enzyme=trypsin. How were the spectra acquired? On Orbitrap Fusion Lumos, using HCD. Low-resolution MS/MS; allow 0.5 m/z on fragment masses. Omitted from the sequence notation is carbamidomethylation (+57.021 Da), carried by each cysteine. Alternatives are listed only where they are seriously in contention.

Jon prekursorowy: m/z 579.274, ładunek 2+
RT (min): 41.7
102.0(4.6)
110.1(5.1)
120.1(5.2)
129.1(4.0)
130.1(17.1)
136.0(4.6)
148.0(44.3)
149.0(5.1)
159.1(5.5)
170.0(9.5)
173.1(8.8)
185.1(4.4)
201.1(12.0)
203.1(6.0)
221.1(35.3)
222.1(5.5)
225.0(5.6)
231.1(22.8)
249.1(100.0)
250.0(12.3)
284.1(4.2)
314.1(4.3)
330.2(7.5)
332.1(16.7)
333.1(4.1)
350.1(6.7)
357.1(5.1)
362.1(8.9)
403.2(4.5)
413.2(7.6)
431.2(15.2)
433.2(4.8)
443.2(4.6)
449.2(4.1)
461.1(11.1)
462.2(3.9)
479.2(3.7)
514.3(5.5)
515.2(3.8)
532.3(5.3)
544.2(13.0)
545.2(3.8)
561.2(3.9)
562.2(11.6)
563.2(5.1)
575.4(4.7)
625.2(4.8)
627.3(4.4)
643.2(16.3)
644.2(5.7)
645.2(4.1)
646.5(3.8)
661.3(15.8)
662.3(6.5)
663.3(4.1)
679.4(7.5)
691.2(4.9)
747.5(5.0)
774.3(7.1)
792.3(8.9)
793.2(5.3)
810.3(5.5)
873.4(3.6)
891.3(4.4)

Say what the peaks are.
148.0 -> y1 +E, 479.2 -> y4 +MVT, 350.1 -> b3 +TFT, 449.2 -> b4 +V, 679.4 -> b6 +TE, 810.3 -> b7 +M, 130.1 -> y1-H2O, 330.2 -> y3-H2O, 461.1 -> y4-H2O, 691.2 -> y6-H2O, 332.1 -> b3-H2O, 431.2 -> b4-H2O, 532.3 -> b5-H2O, 661.3 -> b6-H2O, 792.3 -> b7-H2O, 221.1 -> a2, 231.1 -> b2-H2O or y2-H2O, 249.1 -> y2 or b2, 120.1 -> imm(F), 462.2 -> y4-H2O M+1, 662.3 -> b6-H2O M+1, 793.2 -> b7-H2O M+1

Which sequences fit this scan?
{"TFTVTEMVTE": "near certain"}